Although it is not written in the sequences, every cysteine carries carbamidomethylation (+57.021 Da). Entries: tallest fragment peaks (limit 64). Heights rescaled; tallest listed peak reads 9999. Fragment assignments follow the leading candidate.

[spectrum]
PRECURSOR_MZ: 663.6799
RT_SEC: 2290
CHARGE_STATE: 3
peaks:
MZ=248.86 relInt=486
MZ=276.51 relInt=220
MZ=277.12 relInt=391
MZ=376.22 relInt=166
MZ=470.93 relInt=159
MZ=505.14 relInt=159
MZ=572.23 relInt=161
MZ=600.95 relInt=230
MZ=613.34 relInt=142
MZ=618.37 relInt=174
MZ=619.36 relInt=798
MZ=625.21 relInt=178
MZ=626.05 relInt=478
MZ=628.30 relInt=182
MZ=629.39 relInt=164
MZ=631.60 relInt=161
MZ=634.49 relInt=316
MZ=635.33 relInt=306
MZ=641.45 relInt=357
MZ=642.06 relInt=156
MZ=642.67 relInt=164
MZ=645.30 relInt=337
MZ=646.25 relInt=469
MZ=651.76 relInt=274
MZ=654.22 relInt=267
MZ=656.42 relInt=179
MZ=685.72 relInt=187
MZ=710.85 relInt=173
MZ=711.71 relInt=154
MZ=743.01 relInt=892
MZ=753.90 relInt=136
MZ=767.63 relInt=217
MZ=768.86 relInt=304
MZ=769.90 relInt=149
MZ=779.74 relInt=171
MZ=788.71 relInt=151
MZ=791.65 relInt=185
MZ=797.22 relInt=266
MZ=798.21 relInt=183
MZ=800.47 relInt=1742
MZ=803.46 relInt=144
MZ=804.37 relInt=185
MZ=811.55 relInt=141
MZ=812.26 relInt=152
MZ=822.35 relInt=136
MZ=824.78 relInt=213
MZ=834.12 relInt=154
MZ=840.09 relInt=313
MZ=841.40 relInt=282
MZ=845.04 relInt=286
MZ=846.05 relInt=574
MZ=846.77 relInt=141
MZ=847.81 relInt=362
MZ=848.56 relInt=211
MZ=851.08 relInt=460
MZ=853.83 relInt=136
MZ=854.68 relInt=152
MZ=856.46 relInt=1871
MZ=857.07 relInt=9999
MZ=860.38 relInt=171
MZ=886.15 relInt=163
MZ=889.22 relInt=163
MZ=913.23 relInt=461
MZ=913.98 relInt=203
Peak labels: y11++ (600.95), y15++ (800.47), y16++ +L (857.07), b2+ +YL (277.12), b5+ +LDN (619.36), y14++ or b13++ (743.01)
Interpretation: YLLDNGLLHGDCLTVTGK (very likely)
Chemical formula: C87H141N23O28S; Mass error: +7.1 ppm; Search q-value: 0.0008; Species: Trichococcus patagoniensis; Precursor neutral mass: 1988.018 Da

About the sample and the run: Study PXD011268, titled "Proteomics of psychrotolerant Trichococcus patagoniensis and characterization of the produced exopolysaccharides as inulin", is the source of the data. Sample: Trichococcus patagoniensis. Conditions of this sample: strain: DSM 18806T; material: cells; treatment: growth at 0 °C; extract: French press lysate, in-gel tryptic digest; fraction: gel slice b. The sample was digested using trypsin. Mass spectrometer LTQ Orbitrap, fragmentation CID. The fragment scans are low resolution (about ±0.5 m/z).